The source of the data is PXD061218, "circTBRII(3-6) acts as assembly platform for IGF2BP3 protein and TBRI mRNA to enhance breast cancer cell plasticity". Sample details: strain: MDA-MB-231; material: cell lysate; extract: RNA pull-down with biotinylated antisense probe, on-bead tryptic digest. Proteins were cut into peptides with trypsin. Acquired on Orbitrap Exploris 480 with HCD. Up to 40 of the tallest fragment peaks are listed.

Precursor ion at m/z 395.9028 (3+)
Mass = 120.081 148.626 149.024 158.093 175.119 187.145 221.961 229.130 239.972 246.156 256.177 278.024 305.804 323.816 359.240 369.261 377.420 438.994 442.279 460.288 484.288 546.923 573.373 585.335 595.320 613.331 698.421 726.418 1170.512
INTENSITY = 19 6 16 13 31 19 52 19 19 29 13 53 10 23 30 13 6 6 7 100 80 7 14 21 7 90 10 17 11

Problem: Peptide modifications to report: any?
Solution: Negative.

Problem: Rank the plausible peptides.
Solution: RVLDELTLAR
Match confidence: firm, 99%
Next best: -

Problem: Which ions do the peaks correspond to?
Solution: 460.288 (y4), 613.331 (b5), 484.288 (b4), 175.119 (y1), 359.240 (y3), 246.156 (y2), 585.335 (a5), 229.130 (y2-NH3), 726.418 (b6), 573.373 (y5), 256.177 (b2), 369.261 (b3), 158.093 (y1-NH3), 698.421 (a6), 442.279 (y4-H2O), 595.320 (b5-H2O)